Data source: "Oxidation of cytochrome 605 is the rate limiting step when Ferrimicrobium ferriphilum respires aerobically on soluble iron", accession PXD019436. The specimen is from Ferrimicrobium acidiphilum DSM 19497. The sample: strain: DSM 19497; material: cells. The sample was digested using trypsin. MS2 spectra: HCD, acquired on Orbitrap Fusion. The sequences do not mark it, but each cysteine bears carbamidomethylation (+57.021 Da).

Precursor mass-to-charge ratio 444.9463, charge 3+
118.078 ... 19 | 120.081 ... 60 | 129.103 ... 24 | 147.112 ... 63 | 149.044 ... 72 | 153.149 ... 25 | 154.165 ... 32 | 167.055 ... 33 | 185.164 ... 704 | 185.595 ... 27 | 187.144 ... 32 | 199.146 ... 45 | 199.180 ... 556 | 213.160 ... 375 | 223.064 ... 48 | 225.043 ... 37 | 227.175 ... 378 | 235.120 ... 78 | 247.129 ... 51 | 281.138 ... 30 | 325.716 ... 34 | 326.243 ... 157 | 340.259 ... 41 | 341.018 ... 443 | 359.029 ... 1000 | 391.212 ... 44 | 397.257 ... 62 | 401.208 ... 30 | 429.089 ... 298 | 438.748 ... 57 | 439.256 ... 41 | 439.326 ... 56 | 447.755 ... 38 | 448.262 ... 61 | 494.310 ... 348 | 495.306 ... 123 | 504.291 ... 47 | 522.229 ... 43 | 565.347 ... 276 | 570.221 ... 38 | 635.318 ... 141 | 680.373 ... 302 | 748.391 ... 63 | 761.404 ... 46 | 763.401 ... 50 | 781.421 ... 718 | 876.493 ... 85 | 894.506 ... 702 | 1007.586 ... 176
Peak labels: 147.112: y(1)+ +K | 397.257: y(3)+ +HI | 494.310: y(4)+ +P | 565.347: y(5)+ +A | 680.373: y(6)+ +D | 781.421: y(7)+ +T | 391.212: y(7)++ | 894.506: y(8)+ +L | 447.755: y(8)++ | 1007.586: y(9)+ +L | 504.291: y(9)++ | 213.160: b(2)+ +LV | 326.243: b(3)+ +I | 439.326: b(4)+ +L | 129.103: y(1)-H2O+ | 763.401: y(7)-H2O+ | 876.493: y(8)-H2O+ | 438.748: y(8)-H2O++ | 185.164: a(2)+ | 199.180: int. IL-CO | 227.175: int. IL | 235.120: int. PH | 340.259: int. ILL
Sequence: LVILLTDAPHIK [firm]
Bonds covered: 9 of 11
Taxon: Ferrimicrobium acidiphilum
Measured neutral mass: 1331.817 Da
Stretches of unproven order: L1-V2, H10-I11